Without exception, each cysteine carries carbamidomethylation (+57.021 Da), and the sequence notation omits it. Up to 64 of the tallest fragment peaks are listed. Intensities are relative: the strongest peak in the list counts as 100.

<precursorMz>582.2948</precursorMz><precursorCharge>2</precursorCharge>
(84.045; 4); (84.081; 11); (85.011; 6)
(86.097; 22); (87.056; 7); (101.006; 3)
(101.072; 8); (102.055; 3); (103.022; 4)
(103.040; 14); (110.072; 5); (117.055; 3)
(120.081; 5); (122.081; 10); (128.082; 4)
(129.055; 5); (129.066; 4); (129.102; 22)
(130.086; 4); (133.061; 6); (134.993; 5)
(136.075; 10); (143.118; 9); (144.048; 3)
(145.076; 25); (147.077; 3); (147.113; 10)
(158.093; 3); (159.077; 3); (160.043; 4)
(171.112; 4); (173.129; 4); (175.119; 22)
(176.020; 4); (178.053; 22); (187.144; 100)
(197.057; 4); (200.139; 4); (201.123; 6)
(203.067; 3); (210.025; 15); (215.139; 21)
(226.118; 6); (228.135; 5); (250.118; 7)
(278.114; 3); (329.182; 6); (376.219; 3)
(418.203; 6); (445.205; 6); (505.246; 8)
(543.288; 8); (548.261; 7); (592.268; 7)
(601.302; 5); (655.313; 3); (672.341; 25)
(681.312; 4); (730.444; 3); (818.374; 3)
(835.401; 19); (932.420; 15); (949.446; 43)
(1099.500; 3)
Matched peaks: 84.045 [Q-NH3 immonium] | 86.097 [L/I immonium] | 87.056 [N immonium] | 101.072 [Q immonium] | 133.061 [y1] | 136.075 [Y immonium] | 187.144 [a2] | 200.139 [int(LN-CO)] | 203.067 [y2-NH3] | 215.139 [b2] | 226.118 [int(PQ)] | 228.135 [int(LN)] | 250.118 [int(NY-CO)] | 278.114 [int(NY)] | 329.182 [b3] | 418.203 [y7²⁺] | 445.205 [y4] | 601.302 [y5] | 655.313 [y6-NH3] | 672.341 [y6] | 818.374 [y7-NH3] | 835.401 [y7] | 932.420 [y8-NH3] | 949.446 [y8]
Best hit: TLNYARPQSN
Reliability: 0.99
Modifications: none | Precursor mass error: +1.7 ppm | Share of listed intensity explained: 53% | Organism: Saccharomyces cerevisiae | Neutral mass: 1162.575 Da | Residues the ladder does not order: T1-L2, P7-S9

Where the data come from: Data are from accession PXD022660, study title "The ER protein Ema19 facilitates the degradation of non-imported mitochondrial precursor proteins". Species listed for the study: Chlamydomonas reinhardtii and Saccharomyces cerevisiae. Experimental condition: material: cell lysate; medium: full medium with 2% glucose; extract: GFP-Trap co-immunoprecipitation, on-bead tryptic digest. Proteins were cut into peptides with trypsin. Instrument of acquisition: Q Exactive HF. These are deconvoluted peaks, so an ion of higher charge, the precursor included, can appear at its 1+ m/z.